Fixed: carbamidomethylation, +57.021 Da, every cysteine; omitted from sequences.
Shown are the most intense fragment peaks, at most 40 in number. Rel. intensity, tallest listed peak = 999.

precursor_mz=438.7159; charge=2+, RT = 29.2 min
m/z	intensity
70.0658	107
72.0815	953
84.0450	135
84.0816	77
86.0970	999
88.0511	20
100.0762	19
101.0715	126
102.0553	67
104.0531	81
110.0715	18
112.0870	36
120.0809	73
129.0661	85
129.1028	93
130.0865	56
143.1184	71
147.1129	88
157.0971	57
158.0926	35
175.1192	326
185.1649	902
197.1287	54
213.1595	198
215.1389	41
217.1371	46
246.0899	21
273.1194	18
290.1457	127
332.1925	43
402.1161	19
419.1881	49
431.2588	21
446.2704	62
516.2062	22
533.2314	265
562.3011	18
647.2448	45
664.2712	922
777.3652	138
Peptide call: VIMNEDR [99%]
Modifications: none; Molecular formula: C35H61N11O13S; Mass error: +0.2 ppm; Share of listed intensity explained: 80%; Backbone bonds with an ion: 5 of 6; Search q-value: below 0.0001; Protein match: Coagulation factor XIII A chain (F13a1, Q8BH61); Organism: Mus musculus; Precursor neutral mass: 875.417 Da
Peak labels:
70.0658	107	n/a
72.0815	953	imm(V)
84.0450	135	imm(E-H2O)
84.0816	77	n/a
86.0970	999	imm(L/I)
88.0511	20	n/a
100.0762	19	n/a
101.0715	126	n/a
102.0553	67	imm(E)
104.0531	81	imm(M)
110.0715	18	n/a
112.0870	36	imm(R-NH3)
120.0809	73	n/a
129.0661	85	n/a
129.1028	93	n/a
130.0865	56	n/a
143.1184	71	n/a
147.1129	88	n/a
157.0971	57	n/a
158.0926	35	y1-NH3
175.1192	326	y1
185.1649	902	a2
197.1287	54	n/a
213.1595	198	b2
215.1389	41	n/a
217.1371	46	n/a
246.0899	21	int. MN
273.1194	18	y2-NH3
290.1457	127	y2
332.1925	43	n/a
402.1161	19	n/a
419.1881	49	y3
431.2588	21	n/a
446.2704	62	n/a
516.2062	22	y4-NH3
533.2314	265	y4
562.3011	18	n/a
647.2448	45	y5-NH3
664.2712	922	y5
777.3652	138	n/a

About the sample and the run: The sample was sourced from Mus musculus. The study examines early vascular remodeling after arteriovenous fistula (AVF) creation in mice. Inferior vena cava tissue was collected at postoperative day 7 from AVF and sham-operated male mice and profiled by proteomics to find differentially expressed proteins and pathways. Enzyme used for proteolysis: trypsin. Mass spectrometer used: Q Exactive HF.